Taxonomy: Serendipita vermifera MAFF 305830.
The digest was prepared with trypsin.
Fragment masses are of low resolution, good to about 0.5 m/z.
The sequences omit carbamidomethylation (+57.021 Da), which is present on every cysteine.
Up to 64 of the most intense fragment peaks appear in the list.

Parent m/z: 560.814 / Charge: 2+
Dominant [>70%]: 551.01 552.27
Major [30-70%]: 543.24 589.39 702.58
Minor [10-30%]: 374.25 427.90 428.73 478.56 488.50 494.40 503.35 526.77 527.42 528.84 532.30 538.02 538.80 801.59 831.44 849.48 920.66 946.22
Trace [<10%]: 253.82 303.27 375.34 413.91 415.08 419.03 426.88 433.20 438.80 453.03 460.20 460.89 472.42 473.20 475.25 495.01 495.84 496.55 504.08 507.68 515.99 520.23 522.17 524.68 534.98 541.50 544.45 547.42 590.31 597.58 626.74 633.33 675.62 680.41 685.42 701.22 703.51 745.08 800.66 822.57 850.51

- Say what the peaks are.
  {"y2": 303.27, "y3": 374.25, "y4": 488.50, "b5": 532.30, "precursor-H2O 2+": 552.27, "y5": 589.39, "y5 13C": 590.31, "b6": 633.33, "y6-NH3": 685.42, "y6": 702.58, "y6 13C": 703.51, "b8-NH3": 801.59, "y7-H2O": 831.44, "y7": 849.48, "y7 13C": 850.51, "y8": 920.66}

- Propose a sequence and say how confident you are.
  VTAFITNAQR
How sure: almost certain

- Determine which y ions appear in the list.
  y2, y3, y4, y5, y6, y7 and y8.

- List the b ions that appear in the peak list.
  b5 and b6.

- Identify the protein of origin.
  coproporphyrinogen oxidase (M408DRAFT_24274, A0A0C2XFQ6), residues 735 to 744.